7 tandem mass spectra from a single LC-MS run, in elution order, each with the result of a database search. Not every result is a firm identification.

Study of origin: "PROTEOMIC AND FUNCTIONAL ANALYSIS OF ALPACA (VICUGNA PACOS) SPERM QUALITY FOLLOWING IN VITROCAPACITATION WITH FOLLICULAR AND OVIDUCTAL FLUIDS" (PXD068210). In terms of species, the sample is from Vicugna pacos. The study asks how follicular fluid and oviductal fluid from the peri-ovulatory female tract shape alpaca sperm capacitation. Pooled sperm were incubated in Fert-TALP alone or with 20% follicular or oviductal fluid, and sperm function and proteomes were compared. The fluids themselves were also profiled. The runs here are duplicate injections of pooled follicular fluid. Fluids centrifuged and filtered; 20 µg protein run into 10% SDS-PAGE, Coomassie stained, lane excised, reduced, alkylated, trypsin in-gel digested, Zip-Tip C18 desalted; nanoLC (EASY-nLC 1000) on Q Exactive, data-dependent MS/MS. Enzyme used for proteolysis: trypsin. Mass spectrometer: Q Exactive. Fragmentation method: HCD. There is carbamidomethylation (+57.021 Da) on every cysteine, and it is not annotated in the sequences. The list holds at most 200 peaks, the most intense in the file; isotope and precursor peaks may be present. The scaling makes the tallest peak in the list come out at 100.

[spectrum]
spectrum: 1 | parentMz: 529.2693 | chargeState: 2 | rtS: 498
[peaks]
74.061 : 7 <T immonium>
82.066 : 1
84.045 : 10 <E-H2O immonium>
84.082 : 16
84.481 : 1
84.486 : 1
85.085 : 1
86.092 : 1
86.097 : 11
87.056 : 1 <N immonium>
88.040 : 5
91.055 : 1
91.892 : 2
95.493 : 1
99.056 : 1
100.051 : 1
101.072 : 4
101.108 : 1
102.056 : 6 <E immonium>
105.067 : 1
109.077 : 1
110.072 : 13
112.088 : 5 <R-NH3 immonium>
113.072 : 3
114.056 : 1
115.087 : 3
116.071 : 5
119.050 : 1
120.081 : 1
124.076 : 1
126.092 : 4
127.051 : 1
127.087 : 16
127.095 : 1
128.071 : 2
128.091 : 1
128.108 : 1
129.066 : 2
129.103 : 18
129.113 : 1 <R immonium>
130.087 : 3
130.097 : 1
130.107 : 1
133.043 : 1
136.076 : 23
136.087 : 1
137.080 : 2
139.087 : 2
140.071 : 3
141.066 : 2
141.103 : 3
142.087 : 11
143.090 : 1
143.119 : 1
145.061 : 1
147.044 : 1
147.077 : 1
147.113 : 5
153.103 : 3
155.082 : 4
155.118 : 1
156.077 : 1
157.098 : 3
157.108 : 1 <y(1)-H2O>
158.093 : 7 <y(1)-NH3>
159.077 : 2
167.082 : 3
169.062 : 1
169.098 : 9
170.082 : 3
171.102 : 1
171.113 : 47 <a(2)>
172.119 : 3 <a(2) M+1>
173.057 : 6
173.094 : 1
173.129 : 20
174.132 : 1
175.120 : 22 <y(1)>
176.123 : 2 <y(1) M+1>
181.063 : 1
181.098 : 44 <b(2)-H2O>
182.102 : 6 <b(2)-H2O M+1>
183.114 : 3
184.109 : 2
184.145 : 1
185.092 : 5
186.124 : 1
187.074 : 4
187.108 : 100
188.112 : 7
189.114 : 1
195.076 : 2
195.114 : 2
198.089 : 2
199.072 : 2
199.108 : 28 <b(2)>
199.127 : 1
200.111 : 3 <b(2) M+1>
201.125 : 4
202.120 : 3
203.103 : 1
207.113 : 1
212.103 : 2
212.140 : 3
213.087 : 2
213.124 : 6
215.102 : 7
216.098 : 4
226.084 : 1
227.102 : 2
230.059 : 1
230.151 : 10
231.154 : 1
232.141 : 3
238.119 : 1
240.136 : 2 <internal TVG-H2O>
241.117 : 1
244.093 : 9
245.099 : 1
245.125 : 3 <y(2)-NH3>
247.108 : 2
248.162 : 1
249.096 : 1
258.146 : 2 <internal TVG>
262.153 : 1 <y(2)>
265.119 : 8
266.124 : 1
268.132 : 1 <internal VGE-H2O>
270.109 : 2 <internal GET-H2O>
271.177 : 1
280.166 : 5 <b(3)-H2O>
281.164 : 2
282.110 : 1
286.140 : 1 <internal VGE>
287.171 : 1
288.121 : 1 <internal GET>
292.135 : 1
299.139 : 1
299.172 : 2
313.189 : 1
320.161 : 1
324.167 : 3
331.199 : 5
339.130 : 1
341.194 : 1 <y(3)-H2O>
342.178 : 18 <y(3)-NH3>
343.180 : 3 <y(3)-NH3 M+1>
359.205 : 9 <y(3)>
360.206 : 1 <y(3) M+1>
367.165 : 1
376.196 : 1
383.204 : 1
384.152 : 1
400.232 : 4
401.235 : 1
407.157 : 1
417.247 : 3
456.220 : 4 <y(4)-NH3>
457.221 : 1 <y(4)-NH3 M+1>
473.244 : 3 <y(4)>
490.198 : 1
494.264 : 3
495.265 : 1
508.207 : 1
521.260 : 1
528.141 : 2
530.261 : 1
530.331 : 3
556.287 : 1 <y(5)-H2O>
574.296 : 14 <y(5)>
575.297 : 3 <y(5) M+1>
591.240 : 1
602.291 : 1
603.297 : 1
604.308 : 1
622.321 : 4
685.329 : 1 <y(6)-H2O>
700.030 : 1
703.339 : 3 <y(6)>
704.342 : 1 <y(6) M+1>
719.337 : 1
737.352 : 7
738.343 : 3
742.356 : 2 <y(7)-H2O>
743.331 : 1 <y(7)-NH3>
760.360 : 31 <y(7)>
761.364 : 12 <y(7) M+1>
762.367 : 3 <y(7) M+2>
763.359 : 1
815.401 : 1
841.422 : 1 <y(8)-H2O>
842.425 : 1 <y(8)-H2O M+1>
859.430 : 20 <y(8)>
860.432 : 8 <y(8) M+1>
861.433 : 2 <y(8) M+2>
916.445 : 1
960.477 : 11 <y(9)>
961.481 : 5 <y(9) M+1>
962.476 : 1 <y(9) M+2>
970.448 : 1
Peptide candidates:
* PTVGETNPSR: firm, 99%
Mass error: +3.8 ppm | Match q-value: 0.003

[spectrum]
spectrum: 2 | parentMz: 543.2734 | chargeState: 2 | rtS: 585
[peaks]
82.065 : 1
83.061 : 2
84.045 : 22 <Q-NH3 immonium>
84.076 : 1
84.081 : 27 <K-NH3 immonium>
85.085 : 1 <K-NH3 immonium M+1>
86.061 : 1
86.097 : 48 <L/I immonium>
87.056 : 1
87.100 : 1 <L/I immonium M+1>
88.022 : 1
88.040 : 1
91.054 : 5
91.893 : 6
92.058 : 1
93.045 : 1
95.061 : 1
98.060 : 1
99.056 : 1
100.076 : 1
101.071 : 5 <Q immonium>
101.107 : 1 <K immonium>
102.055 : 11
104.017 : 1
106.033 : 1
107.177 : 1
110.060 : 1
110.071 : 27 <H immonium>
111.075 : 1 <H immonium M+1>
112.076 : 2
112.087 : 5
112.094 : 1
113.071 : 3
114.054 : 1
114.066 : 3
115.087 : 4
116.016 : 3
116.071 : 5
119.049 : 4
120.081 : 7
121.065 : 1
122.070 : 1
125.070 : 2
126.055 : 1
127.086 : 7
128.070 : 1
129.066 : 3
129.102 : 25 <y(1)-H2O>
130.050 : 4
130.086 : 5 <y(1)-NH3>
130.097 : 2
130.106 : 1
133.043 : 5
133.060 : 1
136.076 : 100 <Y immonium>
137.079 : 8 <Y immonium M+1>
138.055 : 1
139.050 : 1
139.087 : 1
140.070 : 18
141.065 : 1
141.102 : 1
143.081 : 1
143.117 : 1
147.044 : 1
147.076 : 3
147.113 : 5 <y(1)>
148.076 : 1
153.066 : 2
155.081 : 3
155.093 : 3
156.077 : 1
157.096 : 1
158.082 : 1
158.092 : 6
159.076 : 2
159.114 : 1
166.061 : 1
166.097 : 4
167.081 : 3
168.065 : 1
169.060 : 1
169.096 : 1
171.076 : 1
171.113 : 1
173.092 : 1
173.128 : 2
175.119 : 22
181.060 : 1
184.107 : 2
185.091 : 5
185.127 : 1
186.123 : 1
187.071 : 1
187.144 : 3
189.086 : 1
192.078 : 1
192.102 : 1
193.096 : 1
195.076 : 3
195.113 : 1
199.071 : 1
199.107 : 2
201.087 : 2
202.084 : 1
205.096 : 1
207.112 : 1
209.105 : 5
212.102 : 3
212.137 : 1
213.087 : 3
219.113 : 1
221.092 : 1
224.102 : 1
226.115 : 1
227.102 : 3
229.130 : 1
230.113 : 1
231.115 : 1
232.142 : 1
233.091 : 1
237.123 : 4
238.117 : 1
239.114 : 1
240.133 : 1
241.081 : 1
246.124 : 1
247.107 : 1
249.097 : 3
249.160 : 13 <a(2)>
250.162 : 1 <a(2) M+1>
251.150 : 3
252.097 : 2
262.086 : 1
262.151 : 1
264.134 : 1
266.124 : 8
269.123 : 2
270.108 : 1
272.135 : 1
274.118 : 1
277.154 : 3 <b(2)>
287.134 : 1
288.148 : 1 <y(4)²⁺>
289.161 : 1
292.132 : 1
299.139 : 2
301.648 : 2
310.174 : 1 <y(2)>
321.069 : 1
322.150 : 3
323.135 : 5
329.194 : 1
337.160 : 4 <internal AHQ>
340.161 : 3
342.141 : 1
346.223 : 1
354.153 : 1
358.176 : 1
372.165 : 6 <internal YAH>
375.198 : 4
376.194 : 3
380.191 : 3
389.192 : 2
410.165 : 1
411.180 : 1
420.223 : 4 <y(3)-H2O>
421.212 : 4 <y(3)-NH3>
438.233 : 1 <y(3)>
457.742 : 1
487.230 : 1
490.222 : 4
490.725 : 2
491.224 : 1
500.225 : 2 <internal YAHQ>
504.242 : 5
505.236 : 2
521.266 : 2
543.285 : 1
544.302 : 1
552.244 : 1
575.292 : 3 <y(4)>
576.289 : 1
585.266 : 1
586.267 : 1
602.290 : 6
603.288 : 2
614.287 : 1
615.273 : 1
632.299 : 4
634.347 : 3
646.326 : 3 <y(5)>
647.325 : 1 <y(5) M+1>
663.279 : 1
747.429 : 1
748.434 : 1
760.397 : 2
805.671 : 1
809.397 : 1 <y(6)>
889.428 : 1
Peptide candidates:
* LYYAHQYK: tentative, 55%

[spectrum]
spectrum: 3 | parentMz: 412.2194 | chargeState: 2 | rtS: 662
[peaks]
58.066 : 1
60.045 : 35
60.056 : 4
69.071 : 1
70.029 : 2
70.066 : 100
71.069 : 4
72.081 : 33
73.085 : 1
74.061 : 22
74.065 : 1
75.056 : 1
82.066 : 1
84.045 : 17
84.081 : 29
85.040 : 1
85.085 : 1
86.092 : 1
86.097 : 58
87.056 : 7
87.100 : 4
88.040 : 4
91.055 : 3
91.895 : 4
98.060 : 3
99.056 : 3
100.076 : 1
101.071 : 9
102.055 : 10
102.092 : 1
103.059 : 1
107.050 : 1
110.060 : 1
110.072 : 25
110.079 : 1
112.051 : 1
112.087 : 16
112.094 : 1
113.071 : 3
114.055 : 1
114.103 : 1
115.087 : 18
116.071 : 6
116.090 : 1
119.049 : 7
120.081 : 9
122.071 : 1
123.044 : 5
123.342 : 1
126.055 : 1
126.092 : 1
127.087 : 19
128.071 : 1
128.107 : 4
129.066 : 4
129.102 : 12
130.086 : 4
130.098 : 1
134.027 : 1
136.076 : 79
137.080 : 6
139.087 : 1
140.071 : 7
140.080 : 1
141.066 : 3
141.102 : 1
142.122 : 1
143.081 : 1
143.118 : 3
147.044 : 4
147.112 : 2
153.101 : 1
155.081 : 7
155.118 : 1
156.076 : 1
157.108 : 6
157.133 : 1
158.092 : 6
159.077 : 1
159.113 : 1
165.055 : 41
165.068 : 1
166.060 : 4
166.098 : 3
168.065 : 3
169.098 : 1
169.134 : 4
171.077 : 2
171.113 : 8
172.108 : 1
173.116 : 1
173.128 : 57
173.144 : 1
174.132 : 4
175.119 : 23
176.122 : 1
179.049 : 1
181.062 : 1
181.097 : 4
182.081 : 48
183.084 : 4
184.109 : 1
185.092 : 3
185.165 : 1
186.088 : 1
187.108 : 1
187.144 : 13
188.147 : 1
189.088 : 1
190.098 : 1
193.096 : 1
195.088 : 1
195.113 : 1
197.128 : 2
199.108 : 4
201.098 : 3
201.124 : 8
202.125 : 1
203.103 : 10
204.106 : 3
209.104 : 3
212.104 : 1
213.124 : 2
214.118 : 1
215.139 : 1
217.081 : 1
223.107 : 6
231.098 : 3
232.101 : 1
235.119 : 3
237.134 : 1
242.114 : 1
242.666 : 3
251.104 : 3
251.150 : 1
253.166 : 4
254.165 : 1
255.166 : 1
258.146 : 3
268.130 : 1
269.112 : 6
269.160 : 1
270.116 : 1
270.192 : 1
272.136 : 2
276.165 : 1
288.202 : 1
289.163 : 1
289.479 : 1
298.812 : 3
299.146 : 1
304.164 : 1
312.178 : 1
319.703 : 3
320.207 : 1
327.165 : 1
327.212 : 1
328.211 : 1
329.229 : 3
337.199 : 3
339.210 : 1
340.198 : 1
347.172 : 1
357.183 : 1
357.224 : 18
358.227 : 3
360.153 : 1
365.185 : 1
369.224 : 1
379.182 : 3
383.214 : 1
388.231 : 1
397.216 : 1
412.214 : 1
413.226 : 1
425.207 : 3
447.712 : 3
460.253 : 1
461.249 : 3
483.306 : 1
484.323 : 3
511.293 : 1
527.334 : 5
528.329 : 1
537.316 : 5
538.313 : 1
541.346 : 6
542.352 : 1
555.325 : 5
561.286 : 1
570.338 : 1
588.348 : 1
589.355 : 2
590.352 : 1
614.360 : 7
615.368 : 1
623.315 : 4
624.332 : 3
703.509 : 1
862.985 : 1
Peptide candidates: no peptide assigned

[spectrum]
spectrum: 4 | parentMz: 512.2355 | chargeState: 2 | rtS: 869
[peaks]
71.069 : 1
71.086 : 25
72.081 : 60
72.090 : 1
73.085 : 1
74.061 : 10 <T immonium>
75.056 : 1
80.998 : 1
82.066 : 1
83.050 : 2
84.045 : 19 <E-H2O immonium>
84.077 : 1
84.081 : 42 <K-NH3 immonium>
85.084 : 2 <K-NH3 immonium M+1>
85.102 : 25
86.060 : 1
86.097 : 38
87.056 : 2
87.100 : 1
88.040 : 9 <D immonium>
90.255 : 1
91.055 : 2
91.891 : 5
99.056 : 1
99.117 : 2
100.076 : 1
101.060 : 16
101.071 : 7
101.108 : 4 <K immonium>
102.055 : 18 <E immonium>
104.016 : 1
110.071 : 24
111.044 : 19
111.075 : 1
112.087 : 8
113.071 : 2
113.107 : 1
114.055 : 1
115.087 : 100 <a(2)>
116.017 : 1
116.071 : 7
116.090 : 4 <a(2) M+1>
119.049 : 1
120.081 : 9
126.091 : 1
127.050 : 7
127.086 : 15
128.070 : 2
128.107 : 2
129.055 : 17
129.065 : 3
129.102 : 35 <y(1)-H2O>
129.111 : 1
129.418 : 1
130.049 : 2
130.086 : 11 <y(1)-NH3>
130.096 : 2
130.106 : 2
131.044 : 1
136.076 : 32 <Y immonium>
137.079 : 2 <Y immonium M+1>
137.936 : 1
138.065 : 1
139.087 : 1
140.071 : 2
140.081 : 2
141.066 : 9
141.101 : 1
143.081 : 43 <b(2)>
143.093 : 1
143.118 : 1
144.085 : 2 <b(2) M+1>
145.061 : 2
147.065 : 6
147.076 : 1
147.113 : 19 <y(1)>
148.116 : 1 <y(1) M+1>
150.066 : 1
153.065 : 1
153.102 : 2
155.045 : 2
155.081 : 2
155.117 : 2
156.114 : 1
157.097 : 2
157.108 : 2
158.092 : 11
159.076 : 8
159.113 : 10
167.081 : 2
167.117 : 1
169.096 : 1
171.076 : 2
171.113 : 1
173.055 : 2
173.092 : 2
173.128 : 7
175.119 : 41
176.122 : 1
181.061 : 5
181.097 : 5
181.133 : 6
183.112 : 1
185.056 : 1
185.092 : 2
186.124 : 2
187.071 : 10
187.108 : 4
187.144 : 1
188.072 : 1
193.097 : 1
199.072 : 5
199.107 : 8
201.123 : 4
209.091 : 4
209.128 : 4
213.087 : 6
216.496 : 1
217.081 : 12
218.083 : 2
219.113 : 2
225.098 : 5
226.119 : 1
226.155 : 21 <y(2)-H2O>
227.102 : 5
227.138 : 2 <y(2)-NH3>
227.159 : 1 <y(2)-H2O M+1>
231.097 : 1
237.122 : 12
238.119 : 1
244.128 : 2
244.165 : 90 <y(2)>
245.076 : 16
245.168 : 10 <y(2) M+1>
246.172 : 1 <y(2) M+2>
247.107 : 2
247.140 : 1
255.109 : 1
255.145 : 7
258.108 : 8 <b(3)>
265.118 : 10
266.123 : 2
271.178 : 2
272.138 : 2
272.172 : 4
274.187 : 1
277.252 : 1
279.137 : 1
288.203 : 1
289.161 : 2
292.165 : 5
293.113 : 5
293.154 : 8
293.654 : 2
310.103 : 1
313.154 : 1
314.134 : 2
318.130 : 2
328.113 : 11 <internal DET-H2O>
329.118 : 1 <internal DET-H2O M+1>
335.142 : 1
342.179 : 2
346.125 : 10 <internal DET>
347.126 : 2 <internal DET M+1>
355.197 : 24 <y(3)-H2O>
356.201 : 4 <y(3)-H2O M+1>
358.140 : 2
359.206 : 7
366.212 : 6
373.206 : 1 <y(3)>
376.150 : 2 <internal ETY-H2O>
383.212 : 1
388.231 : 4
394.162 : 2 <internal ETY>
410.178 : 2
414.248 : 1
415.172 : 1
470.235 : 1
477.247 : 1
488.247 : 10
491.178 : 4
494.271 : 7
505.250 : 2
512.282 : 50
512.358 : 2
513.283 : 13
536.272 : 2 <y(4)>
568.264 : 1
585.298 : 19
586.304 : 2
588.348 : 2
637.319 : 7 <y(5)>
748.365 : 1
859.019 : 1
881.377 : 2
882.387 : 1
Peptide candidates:
* AADETYEPK: firm, 99%
Mass error: +0.8 ppm | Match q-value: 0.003

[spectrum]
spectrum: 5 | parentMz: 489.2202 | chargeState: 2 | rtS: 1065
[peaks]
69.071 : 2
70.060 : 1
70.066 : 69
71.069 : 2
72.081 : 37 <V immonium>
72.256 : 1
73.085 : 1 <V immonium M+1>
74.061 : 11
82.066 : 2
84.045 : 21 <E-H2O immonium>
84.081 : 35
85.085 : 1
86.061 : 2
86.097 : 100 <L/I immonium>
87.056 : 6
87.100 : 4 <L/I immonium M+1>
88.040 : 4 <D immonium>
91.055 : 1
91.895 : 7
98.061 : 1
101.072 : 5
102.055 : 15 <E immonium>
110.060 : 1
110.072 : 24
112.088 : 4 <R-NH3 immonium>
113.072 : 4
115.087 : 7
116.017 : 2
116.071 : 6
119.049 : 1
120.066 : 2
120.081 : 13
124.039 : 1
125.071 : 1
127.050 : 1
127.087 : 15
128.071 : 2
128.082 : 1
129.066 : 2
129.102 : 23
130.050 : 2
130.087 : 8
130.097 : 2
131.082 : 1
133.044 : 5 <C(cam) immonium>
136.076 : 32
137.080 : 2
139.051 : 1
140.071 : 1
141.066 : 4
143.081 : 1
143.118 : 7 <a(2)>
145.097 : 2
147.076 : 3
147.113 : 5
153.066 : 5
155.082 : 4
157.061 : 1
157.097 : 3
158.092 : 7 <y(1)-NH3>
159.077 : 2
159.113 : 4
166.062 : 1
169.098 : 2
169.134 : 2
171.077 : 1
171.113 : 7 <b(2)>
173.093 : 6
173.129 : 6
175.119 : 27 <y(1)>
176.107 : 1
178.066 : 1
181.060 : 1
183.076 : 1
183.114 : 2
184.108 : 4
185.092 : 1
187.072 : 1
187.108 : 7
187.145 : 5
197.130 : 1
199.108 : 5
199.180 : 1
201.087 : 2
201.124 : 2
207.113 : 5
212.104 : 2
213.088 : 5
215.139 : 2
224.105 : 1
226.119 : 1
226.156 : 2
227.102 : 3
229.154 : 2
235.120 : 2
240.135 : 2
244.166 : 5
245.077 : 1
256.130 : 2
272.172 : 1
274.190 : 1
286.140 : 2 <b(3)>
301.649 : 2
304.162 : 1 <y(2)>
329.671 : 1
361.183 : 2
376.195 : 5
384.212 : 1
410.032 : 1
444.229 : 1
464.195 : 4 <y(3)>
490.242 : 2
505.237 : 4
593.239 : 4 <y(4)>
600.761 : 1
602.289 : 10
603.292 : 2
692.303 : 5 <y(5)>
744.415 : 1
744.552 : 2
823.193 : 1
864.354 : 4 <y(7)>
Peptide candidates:
* LGDVECQ[Deamidated]R: good, 90%
Mass error: -2.6 ppm | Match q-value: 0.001

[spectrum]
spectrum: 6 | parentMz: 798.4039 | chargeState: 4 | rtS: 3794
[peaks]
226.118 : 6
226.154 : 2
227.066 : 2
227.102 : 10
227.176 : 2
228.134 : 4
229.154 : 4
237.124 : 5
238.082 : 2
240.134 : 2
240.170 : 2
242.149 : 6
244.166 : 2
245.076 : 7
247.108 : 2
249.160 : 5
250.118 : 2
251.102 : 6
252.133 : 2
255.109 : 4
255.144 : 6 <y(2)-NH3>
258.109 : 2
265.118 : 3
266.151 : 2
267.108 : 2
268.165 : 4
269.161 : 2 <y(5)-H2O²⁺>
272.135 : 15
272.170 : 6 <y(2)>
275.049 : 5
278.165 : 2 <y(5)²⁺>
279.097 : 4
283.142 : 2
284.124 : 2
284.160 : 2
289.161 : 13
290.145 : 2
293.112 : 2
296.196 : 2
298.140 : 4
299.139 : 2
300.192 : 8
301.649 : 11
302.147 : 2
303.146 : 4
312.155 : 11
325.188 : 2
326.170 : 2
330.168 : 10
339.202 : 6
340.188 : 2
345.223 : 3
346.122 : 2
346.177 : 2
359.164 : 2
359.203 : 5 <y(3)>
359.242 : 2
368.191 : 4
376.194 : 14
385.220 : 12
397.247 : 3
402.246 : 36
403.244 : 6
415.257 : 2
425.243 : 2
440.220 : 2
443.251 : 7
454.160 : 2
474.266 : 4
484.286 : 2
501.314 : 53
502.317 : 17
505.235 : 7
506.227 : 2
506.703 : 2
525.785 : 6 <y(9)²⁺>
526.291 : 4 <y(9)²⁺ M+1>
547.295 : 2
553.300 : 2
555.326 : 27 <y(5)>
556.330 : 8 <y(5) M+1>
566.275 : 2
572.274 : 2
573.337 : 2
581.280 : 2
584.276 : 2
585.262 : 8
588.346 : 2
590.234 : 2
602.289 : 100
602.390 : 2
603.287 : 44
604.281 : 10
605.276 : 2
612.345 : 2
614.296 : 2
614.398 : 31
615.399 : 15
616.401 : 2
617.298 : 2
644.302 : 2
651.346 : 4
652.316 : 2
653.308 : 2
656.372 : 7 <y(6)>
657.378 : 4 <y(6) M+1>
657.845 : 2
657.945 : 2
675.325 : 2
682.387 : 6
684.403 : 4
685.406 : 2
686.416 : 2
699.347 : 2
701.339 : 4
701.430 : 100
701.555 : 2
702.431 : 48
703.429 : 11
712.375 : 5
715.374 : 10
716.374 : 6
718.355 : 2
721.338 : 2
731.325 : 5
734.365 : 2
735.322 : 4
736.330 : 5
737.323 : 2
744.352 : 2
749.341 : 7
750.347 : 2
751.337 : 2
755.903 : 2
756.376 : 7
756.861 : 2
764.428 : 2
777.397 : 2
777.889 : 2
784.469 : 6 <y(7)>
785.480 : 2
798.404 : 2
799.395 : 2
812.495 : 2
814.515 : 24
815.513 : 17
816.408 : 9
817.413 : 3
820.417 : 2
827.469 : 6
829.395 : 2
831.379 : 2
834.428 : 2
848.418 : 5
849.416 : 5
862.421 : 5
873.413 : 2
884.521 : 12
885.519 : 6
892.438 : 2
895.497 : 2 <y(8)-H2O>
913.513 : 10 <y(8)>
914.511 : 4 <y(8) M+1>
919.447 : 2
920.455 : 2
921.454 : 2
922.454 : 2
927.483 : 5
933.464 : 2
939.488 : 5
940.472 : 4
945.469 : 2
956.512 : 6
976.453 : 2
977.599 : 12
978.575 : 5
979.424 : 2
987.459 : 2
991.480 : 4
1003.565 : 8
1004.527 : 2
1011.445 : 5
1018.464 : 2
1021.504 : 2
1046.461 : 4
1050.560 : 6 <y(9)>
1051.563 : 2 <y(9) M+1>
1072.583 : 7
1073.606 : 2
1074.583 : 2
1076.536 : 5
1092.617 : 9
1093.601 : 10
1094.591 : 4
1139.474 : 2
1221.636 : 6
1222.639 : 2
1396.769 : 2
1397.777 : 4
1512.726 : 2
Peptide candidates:
* MSCAEDYLSLVLN[Deamidated]RLCVLHEKTPVSPR isolated at M+2: good, 85%

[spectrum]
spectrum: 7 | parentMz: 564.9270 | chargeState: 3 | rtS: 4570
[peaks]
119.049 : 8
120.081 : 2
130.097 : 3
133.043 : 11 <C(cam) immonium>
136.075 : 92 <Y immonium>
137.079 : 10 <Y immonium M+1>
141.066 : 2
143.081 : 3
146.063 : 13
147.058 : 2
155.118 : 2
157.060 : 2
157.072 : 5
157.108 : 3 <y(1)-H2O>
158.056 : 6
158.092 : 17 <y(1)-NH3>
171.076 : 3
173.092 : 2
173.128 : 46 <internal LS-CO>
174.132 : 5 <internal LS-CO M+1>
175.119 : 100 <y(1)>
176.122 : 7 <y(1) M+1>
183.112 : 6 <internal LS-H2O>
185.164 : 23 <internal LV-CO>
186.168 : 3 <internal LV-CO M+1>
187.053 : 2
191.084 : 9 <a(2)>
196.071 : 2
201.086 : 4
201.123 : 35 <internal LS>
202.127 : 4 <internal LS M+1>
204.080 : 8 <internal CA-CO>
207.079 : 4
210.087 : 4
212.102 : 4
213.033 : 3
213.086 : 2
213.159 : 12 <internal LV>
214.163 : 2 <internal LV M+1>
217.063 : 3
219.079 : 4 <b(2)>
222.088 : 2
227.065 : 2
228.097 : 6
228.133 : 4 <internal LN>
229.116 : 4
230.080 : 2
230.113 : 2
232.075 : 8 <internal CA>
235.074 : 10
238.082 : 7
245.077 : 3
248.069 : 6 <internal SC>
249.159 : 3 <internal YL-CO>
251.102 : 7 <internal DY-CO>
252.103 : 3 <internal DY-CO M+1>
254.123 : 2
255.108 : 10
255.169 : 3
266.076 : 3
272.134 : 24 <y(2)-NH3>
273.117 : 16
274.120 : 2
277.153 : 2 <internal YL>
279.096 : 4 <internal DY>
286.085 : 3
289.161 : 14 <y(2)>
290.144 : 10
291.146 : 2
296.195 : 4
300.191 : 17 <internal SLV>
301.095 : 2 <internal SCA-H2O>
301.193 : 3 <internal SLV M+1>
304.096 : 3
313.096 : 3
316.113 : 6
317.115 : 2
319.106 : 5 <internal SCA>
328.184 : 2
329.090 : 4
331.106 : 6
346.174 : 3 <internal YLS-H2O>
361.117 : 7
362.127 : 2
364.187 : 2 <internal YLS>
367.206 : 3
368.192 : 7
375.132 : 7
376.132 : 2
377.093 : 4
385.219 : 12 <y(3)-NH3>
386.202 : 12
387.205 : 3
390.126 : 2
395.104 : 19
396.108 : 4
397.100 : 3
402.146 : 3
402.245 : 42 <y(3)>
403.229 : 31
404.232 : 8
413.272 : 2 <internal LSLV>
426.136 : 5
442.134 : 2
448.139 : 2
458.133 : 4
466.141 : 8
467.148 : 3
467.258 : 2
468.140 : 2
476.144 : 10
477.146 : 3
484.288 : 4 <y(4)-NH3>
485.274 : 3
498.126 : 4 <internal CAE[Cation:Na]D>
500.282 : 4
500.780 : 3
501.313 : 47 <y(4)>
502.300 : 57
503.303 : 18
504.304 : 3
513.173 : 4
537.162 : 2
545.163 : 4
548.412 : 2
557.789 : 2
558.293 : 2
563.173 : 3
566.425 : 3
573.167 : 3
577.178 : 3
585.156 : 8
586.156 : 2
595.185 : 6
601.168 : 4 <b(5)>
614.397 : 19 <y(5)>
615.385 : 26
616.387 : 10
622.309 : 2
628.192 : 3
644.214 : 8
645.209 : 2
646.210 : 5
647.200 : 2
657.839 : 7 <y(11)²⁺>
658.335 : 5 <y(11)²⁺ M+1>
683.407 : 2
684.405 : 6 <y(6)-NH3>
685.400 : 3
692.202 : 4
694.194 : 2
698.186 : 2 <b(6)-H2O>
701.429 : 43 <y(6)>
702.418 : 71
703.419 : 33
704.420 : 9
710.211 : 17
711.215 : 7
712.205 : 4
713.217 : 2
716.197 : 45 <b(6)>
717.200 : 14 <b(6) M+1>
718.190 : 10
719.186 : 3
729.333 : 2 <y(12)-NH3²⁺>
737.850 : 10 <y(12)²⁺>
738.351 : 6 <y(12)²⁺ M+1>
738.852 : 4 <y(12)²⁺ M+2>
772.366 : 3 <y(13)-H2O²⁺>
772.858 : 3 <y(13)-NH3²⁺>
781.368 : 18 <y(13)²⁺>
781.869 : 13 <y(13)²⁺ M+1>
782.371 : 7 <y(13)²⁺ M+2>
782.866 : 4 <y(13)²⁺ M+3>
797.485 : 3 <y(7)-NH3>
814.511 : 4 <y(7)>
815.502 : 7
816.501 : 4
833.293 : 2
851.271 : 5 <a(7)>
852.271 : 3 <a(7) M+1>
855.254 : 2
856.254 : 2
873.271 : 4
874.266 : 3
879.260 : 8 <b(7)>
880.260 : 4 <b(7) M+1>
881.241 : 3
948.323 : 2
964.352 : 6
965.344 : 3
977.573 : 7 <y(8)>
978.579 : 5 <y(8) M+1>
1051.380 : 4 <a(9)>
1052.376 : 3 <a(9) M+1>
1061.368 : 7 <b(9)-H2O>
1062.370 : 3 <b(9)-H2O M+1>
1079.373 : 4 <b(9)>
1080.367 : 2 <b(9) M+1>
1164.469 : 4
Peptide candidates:
* MSCAEDYLSLVLNR, carrying a sodium ion in place of a proton (+21.982 Da) at an undetermined site: good, 90%